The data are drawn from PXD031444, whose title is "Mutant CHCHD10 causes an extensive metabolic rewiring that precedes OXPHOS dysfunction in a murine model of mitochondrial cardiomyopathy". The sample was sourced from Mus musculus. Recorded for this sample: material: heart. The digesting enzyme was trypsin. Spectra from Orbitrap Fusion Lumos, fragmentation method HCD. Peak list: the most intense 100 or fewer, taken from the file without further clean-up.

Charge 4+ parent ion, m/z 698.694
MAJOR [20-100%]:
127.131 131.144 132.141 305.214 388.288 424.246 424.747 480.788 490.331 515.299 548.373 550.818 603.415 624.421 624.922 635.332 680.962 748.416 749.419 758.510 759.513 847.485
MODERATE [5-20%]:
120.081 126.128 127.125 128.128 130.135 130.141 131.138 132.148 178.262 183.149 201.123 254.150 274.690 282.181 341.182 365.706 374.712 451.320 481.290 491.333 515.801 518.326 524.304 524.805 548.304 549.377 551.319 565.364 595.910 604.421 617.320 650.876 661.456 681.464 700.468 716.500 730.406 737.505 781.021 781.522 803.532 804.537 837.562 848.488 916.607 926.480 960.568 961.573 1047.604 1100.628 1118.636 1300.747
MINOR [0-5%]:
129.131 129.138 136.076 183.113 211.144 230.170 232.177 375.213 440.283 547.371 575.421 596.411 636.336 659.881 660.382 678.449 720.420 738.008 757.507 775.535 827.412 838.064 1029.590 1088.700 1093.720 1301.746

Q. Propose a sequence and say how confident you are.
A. [+304.2071]-AGDSIVLSAISILGK[+304.2071]PLPK[+304.2071] - 0.99

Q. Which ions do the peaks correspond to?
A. 126.13 reporter ion | 127.13 reporter ion | 127.13 reporter ion | 128.13 reporter ion | 129.13 reporter ion | 129.14 reporter ion | 130.14 reporter ion | 130.14 reporter ion | 131.14 reporter ion | 131.14 reporter ion | 132.14 reporter ion | 132.15 reporter ion | 183.11 internal SI-H2O | 183.15 internal PL-CO | 201.12 internal SI | 211.14 internal PL | 274.69 y2^2 | 305.21 tag ion | 451.32 y1 | 490.33 internal GK[+304.2071] | 491.33 internal GK[+304.2071] M+1 | 548.30 b3 | 548.37 y2 | 549.38 y2 M+1 | 595.91 y5^2 | 596.41 y5^2 M+1 | 603.42 internal LGK[+304.2071] | 604.42 internal LGK[+304.2071] M+1 | 617.32 b4-H2O | 624.42 y6^2 | 624.92 y6^2 M+1 | 635.33 b4 | 636.34 b4 M+1 | 661.46 y3 | 680.96 y7^2 | 681.46 y7^2 M+1 | 700.47 internal LGK[+304.2071]P | 716.50 internal ILGK[+304.2071] | 720.42 a5 | 730.41 b5-H2O | 737.51 y8^2 | 738.01 y8^2 M+1 | 748.42 b5 | 749.42 b5 M+1 | 758.51 y4 | 759.51 y4 M+1 | 781.02 y9^2 | 781.52 y9^2 M+1 | 837.56 y10^2 | 838.06 y10^2 M+1 | 847.49 b6 | 848.49 b6 M+1 | 960.57 b7 | 961.57 b7 M+1 | 1029.59 b8-H2O | 1047.60 b8 | 1100.63 b9-H2O | 1118.64 b9 | 1300.75 b11-H2O | 1301.75 b11-H2O M+1

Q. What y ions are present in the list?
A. y1, y2, y3, y4, y5, y6, y7, y8, y9 and y10.

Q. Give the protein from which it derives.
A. Titin (Ttn, A2ASS6), residues 22181 to 22199.

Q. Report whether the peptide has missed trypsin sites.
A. It has none.

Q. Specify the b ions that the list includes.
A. b3, b4, b5, b6, b7, b8 and b9.